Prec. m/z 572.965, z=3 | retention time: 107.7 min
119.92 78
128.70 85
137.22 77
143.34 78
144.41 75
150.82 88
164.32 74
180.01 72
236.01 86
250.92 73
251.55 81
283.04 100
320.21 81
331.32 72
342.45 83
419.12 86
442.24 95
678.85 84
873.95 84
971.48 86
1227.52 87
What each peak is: 442.24: y7(2+); 971.48: b8
Match: AVQRSEYHLWDGKK (prob. 0.60)
Neutral mass: 1715.873 Da

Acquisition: The sample is from Sparus aurata. The peptides result from digestion with trypsin. Instrument for these spectra: Q Exactive.